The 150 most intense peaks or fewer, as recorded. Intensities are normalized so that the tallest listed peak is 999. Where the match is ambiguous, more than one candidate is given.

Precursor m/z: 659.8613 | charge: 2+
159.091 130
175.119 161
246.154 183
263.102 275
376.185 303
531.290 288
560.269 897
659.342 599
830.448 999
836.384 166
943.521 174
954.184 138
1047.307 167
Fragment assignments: 175.119 (y1) | 531.290 (y4) | 830.448 (y6) | 943.521 (y7) | 263.102 (b2) | 376.185 (b3) | 159.091 (Imm-W)
Leading candidate: FDLLWLIQDR [99%]
Modifications: none
Formula: C63H95N15O16
Calculated monoisotopic mass: 1317.7081 Da
Matched intensity: 52%
Bonds covered: 5 of 9
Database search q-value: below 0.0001
From protein: DNA replication licensing factor MCM7 (MCM7, P33993)
Stretches of unproven order: F1-D2, W5-L6, I7-D9

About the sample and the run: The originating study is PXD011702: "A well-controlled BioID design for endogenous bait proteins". Derived from Homo sapiens. Digest: trypsin. Mass spectrometer used: Q Exactive. Charge deconvolution was applied to those fragments whose charge was readable.